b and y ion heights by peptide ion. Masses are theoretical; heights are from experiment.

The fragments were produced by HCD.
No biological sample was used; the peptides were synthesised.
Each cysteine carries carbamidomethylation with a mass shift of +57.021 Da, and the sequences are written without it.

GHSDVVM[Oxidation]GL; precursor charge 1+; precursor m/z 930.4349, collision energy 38
[195.09,100] b2|[282.12,24] b3|[336.16,11] y3|[397.15,84] b4|[496.22,50] b5
[595.28,11] b6

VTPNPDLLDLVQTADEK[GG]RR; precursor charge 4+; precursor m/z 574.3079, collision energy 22
[201.12,26] b2|[373.20,3] y8³⁺|[406.22,5] y9³⁺|[412.22,4] b4|[443.91,4] y10³⁺
[444.74,4] y6²⁺|[482.25,4] y11³⁺|[495.26,11] y7²⁺|[519.95,5] y12³⁺|[557.64,2] y13³⁺
[559.29,65] y8²⁺|[608.82,53] y9²⁺|[624.30,12] b6|[628.34,6] y15³⁺|[665.37,32] y10²⁺
[666.35,9] y16³⁺|[698.70,78] y17³⁺|[707.37,3] b18³⁺|[722.88,100] y11²⁺|[732.39,6] y18³⁺
[737.38,24] b7|[779.42,26] y12²⁺|[835.96,7] y13²⁺|[850.47,3] b8|[893.48,2] y14²⁺
[942.00,19] y15²⁺|[965.49,10] b9|[1078.58,4] b10

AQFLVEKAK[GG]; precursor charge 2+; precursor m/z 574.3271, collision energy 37
[200.10,100] b2|[261.16,54] y1|[332.19,34] y2|[347.17,31] b3|[460.29,39] y3
[589.33,39] y4|[688.40,52] y5|[801.48,20] y6|[948.55,21] y7

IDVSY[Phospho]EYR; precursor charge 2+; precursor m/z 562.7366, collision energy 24
[175.12,4] y1|[229.12,60] b2|[328.19,14] b3|[338.18,8] y2|[399.15,4] y5²⁺
[415.22,4] b4|[448.68,64] y6²⁺|[467.22,6] y3|[506.19,4] y7²⁺|[710.25,25] y4
[787.29,2] b6|[797.29,100] y5|[896.35,84] y6|[1011.38,63] y7

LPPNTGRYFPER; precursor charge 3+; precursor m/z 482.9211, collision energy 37
[175.12,21] y1|[211.14,4] b2|[401.21,6] y3|[462.74,2] y7²⁺|[513.26,4] y8²⁺
[548.28,3] y4|[570.28,13] y9²⁺|[618.81,100] y10²⁺|[667.34,10] y11²⁺|[711.35,5] y5

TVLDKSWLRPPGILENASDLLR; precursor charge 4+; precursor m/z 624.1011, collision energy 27
[175.12,7] y1|[201.12,21] b2|[288.20,9] y2|[337.70,4] y6²⁺|[401.29,20] y3
[429.23,6] b4|[516.31,29] y4|[569.33,6] b15³⁺|[603.35,76] y5|[607.34,6] b16³⁺
[631.02,6] b17³⁺|[674.38,30] y6|[675.88,22] b12²⁺|[727.40,6] y19³⁺|[732.42,100] b13²⁺
[765.09,29] y20³⁺|[788.43,44] y7|[788.96,59] b14²⁺|[853.49,45] b15²⁺|[910.51,34] b16²⁺
[917.47,13] y8|[1099.63,6] b9

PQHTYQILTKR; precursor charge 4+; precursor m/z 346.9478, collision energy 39
[175.12,100] y1|[182.09,13] b3²⁺|[226.12,11] b2|[232.62,6] b4²⁺|[259.18,5] y4²⁺
[303.21,27] y2|[363.18,17] b3|[378.18,10] b6²⁺|[404.26,72] y3|[464.23,14] b4
[517.35,35] y4|[627.29,8] b5|[630.43,12] y5|[755.35,5] b6|[758.49,4] y6